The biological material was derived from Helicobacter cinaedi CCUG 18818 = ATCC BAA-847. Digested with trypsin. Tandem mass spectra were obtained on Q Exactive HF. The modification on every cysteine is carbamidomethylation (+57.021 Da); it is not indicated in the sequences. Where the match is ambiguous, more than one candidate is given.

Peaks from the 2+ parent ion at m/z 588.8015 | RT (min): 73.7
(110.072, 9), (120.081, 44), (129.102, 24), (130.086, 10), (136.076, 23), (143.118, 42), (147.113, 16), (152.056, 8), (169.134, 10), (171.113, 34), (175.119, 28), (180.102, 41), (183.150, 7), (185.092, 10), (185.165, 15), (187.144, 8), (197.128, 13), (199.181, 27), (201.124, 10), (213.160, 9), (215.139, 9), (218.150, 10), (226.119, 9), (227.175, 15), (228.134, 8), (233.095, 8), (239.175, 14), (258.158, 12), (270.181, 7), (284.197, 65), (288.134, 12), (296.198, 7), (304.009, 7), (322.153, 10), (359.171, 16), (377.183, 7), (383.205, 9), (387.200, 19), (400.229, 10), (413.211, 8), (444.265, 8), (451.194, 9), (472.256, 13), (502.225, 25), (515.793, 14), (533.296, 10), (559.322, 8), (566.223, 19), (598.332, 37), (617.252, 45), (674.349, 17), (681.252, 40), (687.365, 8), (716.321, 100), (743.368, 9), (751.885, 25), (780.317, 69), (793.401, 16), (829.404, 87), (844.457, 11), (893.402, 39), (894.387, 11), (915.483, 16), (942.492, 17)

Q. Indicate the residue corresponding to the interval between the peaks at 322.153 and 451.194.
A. That is a gap of 129.041, so it matches glutamate (E) (residue mass 129.043).

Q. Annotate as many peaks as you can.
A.
ion	m/z
a2	143.118
b2	171.113
y1	175.119
y2-CH4SO	258.158
b3	284.197
y2	322.153
y3-CH4SO	387.200
y3	451.194
y4-CH4SO	502.225
y4	566.223
y5-CH4SO	617.252
y5	681.252
y6-CH4SO	716.321
y6	780.317
y7-CH4SO	829.404
y7	893.402
y8-CH4SO	942.492

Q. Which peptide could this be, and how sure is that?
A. {"GLIIVDDEM(+15.99)R": "99%"}

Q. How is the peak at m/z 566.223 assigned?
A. mz=566.223; ion=y4; description=the last 4 residues (DEMR), charge 1+

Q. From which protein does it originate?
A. Glyceraldehyde-3-phosphate dehydrogenase (gap, A0AAI8MQ04), residues 271 to 280.

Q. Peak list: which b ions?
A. b2 and b3.